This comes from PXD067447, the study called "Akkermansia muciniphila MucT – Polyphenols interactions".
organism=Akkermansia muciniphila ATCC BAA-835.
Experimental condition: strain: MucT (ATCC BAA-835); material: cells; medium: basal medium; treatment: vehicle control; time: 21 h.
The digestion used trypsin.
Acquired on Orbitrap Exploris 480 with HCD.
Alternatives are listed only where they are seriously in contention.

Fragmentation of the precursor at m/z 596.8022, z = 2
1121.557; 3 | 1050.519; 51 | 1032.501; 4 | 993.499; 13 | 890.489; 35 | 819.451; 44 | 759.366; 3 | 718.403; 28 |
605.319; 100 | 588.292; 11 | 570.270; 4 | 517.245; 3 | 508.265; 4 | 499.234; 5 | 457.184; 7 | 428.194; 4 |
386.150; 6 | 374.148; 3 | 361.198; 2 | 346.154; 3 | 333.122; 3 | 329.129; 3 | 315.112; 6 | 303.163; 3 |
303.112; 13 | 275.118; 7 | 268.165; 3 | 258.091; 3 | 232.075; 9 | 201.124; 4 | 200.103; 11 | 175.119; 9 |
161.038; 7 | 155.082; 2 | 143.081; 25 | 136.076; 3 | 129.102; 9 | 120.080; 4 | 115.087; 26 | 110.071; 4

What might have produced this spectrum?
1. AAGCATLPFWR, probability 0.99

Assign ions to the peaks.
175.119 -> y1 | 361.198 -> y2 | 508.265 -> y3 | 605.319 -> y4 | 718.403 -> y5 | 819.451 -> y6 | 890.489 -> y7 | 993.499 -> y8 | 1050.519 -> y9 | 1121.557 -> y10 | 143.081 -> b2 | 200.103 -> b3 | 303.112 -> b4 | 374.148 -> b5 | 1032.501 -> y9-H2O | 517.245 -> y9-NH3^2+ | 457.184 -> b6-H2O | 570.270 -> b7-H2O | 115.087 -> a2 | 275.118 -> a4 | 346.154 -> a5 | 161.038 -> internal GC | 232.075 -> internal AGC | 333.122 -> internal GCAT | 120.080 -> immonium F

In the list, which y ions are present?
y1, y2, y3, y4, y5, y6, y7, y8, y9 and y10.

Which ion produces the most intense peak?
The peak at m/z 605.319 is assigned to y4, which represents the last 4 residues (PFWR), charge 1+.